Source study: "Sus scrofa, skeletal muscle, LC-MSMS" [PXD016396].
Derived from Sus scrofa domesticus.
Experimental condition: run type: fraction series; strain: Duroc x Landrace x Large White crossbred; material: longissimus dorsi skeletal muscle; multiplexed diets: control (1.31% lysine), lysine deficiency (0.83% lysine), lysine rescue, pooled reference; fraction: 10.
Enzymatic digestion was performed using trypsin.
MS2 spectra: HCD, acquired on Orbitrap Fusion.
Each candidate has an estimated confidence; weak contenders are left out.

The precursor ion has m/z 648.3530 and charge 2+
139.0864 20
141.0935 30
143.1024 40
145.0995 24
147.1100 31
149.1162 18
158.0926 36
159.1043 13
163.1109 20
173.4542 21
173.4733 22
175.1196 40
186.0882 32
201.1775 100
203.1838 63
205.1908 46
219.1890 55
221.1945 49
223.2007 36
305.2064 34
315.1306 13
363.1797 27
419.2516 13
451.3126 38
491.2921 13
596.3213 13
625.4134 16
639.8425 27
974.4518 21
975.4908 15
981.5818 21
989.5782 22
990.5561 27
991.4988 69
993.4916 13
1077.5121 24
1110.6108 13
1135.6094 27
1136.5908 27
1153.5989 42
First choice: NAESVK[iTRAQ8plex]GMR (secure)
Mass error: -4.3 ppm | Intensity explained: 21% | Cleavages seen: 5 of 8 | Observed mass: 1294.691 Da | Residues whose order the peaks leave open: N1-A2, S4-K6
Labelled peaks: y1 = 175.1196; y3 = 363.1797; y6 = 981.5818; y6^2+ = 491.2921; y7 = 1110.6108; b2 = 186.0882; b3 = 315.1306; b7 = 990.5561; a2 = 158.0926; parent-17^2+ = 639.8425